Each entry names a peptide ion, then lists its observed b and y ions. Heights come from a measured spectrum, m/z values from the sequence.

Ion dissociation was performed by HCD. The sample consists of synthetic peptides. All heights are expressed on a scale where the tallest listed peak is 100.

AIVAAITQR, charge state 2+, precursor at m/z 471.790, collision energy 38
BEGIN PEAKS
175.119: 41 = y1
185.128: 75 = b2
284.197: 19 = b3
303.178: 8 = y2
355.234: 4 = b4
404.225: 21 = y3
517.309: 25 = y4
588.346: 61 = y5
659.383: 100 = y6
758.452: 75 = y7
END PEAKS

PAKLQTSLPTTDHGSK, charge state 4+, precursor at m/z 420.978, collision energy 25
BEGIN PEAKS
147.113: 6 = y1
169.097: 5 = b2
214.616: 13 = y4++
249.121: 1 = y7+++
272.130: 3 = y5++
281.472: 11 = y8+++
291.166: 11 = y3
297.192: 3 = b3
320.195: 3 = b6++
322.654: 7 = y6++
363.711: 7 = b7++
373.177: 3 = y7++
410.276: 2 = b4
420.253: 43 = b8++
421.704: 100 = y8++
428.225: 18 = y4
464.249: 3 = b13+++
478.246: 7 = y9++
483.256: 3 = b14+++
504.939: 5 = y14+++
512.267: 5 = b15+++
519.303: 4 = b10++
521.762: 5 = y10++
528.618: 23 = y15+++
538.335: 4 = b5
543.252: 13 = y5
572.286: 4 = y11++
627.340: 4 = b12++
639.382: 2 = b6
644.300: 23 = y6
726.414: 5 = b7
745.348: 13 = y7
839.499: 7 = b8
842.400: 15 = y8
END PEAKS

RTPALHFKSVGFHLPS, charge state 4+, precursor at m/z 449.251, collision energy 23
BEGIN PEAKS
106.050: 1 = y1
203.103: 69 = y2
258.156: 1 = b2
316.187: 4 = y3
329.171: 1 = y6++
338.698: 6 = b6++
346.866: 1 = b9+++
378.706: 1 = y7++
379.889: 5 = b10+++
412.232: 3 = b7++
419.224: 5 = y11+++
426.246: 8 = b4
456.919: 1 = y12+++
476.280: 4 = b8++
493.605: 89 = b13+++
519.796: 2 = b9++
531.300: 100 = b14+++
539.330: 8 = b5
559.803: 4 = y10++
569.330: 1 = b10++
600.314: 1 = y5
628.333: 6 = y11++
657.336: 4 = y6
671.375: 6 = b12++
676.389: 1 = b6
684.875: 1 = y12++
739.904: 12 = b13++
END PEAKS

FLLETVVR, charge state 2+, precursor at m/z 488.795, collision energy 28
BEGIN PEAKS
175.119: 3 = y1
261.160: 37 = b2
274.187: 2 = y2
358.719: 4 = y6++
373.256: 3 = y3
374.244: 4 = b3
415.261: 2 = y7++
474.303: 19 = y4
503.286: 1 = b4
603.346: 34 = y5
716.430: 100 = y6
829.514: 9 = y7
END PEAKS